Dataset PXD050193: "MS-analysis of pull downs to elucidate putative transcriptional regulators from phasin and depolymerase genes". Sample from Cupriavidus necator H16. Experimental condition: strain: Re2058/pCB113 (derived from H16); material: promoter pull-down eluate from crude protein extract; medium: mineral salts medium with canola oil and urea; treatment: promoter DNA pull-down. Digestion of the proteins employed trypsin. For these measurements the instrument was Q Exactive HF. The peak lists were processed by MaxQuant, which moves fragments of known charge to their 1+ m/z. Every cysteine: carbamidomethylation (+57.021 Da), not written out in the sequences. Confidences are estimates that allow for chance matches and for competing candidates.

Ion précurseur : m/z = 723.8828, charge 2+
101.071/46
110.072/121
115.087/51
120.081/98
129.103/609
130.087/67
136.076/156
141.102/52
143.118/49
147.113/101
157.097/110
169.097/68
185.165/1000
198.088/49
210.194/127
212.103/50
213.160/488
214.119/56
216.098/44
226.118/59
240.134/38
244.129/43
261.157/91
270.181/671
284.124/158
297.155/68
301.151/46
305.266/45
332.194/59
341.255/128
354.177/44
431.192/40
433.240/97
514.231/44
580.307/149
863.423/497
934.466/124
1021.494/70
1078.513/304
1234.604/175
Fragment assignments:
120.08 immonium F
129.10 y1-H2O
130.09 y1-NH3
141.10 int AP-CO
147.11 y1
157.10 int VG
169.10 int AP
185.17 a2
198.09 int GSA-H2O
213.16 b2
214.12 int GVG
216.10 int GSA
240.13 int APA
244.13 y2-NH3
261.16 y2
270.18 b3
284.12 int PAD
301.15 int GVGS
332.19 y3
431.19 int PADF
433.24 y4
580.31 y5
863.42 y8
934.47 y9
1021.49 y10
1078.51 y11
1234.60 y13
Candidate: IVGVGSAPADFTANK
Match confidence: almost certain, 99%
Calculated monoisotopic mass: 1445.7514 Da; Error: -0.3 ppm; Explained intensity: 84%; Bond coverage: 11 of 14; Order not fixed by the main ion series: I1-V2, P8-D10